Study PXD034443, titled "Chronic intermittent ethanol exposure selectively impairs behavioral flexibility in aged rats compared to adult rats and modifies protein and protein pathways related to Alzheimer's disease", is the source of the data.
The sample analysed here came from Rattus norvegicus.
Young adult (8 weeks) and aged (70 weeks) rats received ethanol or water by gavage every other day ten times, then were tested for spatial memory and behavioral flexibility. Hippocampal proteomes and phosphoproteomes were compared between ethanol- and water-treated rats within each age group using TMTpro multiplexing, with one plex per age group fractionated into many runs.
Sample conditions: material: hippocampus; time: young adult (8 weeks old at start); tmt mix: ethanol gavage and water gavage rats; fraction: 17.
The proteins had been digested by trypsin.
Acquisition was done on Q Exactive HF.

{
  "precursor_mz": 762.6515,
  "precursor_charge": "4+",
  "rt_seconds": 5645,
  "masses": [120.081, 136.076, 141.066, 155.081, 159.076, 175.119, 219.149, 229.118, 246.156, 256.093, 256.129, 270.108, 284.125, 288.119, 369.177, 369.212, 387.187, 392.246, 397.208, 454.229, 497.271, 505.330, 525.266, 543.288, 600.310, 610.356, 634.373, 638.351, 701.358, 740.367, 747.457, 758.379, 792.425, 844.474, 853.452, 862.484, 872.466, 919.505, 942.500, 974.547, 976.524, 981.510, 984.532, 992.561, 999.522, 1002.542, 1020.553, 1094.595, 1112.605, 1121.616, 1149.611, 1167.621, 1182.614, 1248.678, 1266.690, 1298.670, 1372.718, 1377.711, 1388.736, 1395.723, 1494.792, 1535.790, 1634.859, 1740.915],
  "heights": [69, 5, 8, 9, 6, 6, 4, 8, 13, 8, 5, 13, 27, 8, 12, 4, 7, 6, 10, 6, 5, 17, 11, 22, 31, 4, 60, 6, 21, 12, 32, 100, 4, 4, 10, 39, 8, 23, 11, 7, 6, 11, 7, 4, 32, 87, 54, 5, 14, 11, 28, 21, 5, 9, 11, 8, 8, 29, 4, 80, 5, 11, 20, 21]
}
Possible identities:
- [TMTpro]-SIELDGTFVGTEVPGELGALGTGPAEAR, probability 99%
PTMs: a TMTpro tag on the N-terminus | Chemical formula: C127[13C]7H216N32[15N]2O46 | Mass error: -0.5 ppm | Share of listed intensity explained: 90% | Backbone bonds with an ion: 21 of 27 | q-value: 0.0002 | From protein: Sodium/calcium exchanger 2 (Slc8a2, P48768) | Taxon: Rattus norvegicus | Residues whose order the peaks leave open: G10-E12, G15-E16, A19-L20, P24-E26
Marked peaks: 120.081 (Imm-F) | 141.066 (int(GT-H2O)) | 155.081 (int(PG)) | 159.076 (int(GT)) | 175.119 (y1) | 229.118 (int(LD)) | 246.156 (y2) | 256.129 (int(TGP)) | 270.108 (int(GTE-H2O)) | 284.125 (int(PGE)) | 288.119 (int(GTE)) | 369.177 (int(PAEA)) | 387.187 (int(LDGT)) | 392.246 (b1) | 397.208 (int(PGEL)) | 454.229 (int(PGELG)) | 505.330 (b2) | 525.266 (int(PGELGA)) | 543.288 (y5) | 600.310 (y6) | 634.373 (b3) | 701.358 (y7) | 740.367 (y8-H2O) | 747.457 (b4) | 758.379 (y8) | 844.474 (b5-H2O) | 853.452 (y9-H2O) | 862.484 (b5) | 919.505 (b6) | 942.500 (y10) | 981.510 (y11-H2O) | 992.561 (a7) | 999.522 (y11) | 1002.542 (b7-H2O) | 1020.553 (b7) | 1094.595 (y12-H2O) | 1112.605 (y12) | 1149.611 (b8-H2O) | 1167.621 (b8) | 1248.678 (b9-H2O) | 1266.690 (b9) | 1298.670 (y14) | 1377.711 (y15-H2O) | 1395.723 (y15) | 1494.792 (y16) | 1535.790 (b12-H2O) | 1634.859 (b13-H2O)